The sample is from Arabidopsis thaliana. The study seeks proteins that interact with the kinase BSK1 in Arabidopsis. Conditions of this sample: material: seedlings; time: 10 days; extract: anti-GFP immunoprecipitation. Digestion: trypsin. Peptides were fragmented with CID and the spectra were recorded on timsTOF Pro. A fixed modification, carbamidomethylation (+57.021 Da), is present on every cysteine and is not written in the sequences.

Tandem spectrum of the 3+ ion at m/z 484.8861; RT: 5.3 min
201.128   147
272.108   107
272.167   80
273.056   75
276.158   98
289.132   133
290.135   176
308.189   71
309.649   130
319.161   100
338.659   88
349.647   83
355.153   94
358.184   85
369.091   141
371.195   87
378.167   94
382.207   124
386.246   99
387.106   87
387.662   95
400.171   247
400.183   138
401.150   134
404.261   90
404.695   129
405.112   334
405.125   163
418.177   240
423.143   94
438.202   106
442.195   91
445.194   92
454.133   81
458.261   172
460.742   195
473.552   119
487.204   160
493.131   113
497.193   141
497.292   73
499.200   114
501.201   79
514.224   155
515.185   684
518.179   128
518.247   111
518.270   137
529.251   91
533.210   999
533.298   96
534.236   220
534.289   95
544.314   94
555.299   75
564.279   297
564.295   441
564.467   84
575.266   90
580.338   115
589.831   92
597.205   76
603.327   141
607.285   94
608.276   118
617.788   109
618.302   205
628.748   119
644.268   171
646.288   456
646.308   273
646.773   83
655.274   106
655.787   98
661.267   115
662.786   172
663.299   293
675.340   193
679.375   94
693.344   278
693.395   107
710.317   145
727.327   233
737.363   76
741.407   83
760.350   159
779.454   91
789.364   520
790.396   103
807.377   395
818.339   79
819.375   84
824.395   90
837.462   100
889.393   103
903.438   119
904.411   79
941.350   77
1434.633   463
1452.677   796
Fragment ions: 533.21 = b4 | 515.19 = b4-H2O | 789.36 = y6-H2O | 646.29 = b5 | 807.38 = y6 | 405.11 = int(CED) | 564.28 = y4 | 693.34 = y5 | 400.17 = b3-H2O | 418.18 = b3 | 460.74 = y7 2+ | 662.79 = y10 2+ | 760.35 = b6 | 401.15 = b3-NH3 | 289.13 = b2 | 903.44 = y7-NH3 | 518.25 = y8 2+ | 272.11 = b2-NH3 | 889.39 = b7 | 386.25 = y3-H2O | 276.16 = y2 | 445.19 = b7 2+ | 442.20 = y10 3+ | 404.26 = y3 | 338.66 = y5-NH3 2+
Match: KCEDINECKEK (prob. 99%)
Modified residues: only the fixed ones; Precursor mass error: -1.4 ppm; Matched intensity: 38%; Precursor neutral mass: 1451.636 Da; Stretches of unproven order: E10-K11